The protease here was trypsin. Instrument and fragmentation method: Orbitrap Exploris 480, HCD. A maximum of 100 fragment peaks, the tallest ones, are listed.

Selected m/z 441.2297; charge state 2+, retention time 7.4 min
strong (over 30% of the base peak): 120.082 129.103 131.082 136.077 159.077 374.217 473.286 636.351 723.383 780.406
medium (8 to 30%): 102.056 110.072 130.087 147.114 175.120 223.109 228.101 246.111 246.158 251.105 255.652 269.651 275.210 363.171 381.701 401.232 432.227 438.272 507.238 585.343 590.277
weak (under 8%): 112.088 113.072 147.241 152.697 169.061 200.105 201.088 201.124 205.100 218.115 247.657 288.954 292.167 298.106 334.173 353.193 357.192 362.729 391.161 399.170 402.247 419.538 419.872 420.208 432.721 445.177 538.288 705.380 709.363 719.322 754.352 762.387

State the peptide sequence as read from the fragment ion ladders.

For the precursor at m/z 441.2297 in charge state 2+, the neutral mass is 880.445 Da.

y series, C-terminal end first, starting from the mass of water plus a proton (19.018):
y2 246.158: +227.140 = a mass that would fit A + R, or L/I + N, or Q + V
y3 374.217: +128.059 = Q
y4 473.286: +99.069 = V
y5 636.351: +163.065 = Y
y6 723.383: +87.032 = S
y7 780.406: +57.023 = G
Remaining mass between the last y ion and MH+: 101.05 = T

b series read N-terminus first; origin at a proton (1.007):
b2 159.077: +158.070 = a mass that would fit A + S, or G + T
b3 246.111: +87.034 = S

What the steps support is TGSYVQ[227.140 Da]; they leave the rest open.

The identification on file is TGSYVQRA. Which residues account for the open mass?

227.140 = RA (calculated 227.138)
Whole peptide: calculated 880.440 Da, measured 880.445.

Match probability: 0.99
Matched peaks: y2 = 246.158 | y3 = 374.217 | y4 = 473.286 | y5 = 636.351 | y6 = 723.383 | y7 = 780.406 | b2 = 159.077 | b3 = 246.111 | y3-NH3 = 357.192 | y6-H2O = 705.380 | y6-H2O++ = 353.193 | y7-H2O = 762.387 | y7-H2O++ = 381.701 | b3-H2O = 228.101 | b4-H2O = 391.161 | a2 = 131.082 | a3 = 218.115 | p-H2O++ = 432.227 | p-NH3++ = 432.721 | int(SY-CO) = 223.109 | int(SY) = 251.105 | R-NH3 immonium = 112.088 | Y immonium = 136.077